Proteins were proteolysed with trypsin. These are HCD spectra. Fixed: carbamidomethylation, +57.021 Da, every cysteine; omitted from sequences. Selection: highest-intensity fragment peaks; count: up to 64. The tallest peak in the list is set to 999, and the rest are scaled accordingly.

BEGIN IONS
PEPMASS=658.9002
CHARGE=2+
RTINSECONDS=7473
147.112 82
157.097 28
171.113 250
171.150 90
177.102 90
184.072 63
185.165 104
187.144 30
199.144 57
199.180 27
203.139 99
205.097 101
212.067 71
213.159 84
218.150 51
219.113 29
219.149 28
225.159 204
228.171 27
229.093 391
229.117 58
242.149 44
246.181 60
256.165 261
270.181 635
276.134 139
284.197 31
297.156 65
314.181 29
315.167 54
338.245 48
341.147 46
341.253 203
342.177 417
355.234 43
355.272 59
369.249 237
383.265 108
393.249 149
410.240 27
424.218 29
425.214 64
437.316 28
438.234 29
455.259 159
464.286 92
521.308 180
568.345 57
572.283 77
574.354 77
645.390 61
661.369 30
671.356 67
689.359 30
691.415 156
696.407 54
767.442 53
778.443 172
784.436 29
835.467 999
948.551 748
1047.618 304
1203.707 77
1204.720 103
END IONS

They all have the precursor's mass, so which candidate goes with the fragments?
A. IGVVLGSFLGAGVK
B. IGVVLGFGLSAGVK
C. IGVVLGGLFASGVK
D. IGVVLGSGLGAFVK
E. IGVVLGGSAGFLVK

Answer: D (IGVVLGSGLGAFVK). The counts of b and y ions that match are 11 for A, 11 for B, 10 for C, 14 for D and 10 for E.

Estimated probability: 0.99
Assigned peaks:
y(1) 147.112
y(2) 246.181
y(3) 393.249
y(4) 464.286
y(5) 521.308
y(7) 691.415
y(8) 778.443
y(9) 835.467
y(10) 948.551
y(11) 1047.618
y(13) 1203.707
b(2) 171.113
b(3) 270.181
b(4) 369.249
y(2)-H2O 228.171
a(4) 341.253
internal GV 157.097
internal VV-CO 171.150
internal VL-CO 185.165
internal VV 199.144
internal VL 213.159
internal AF 219.113
internal LGA 242.149
internal GVV 256.165
internal GAF 276.134
internal LGSG 315.167
y(13) isotope 1204.720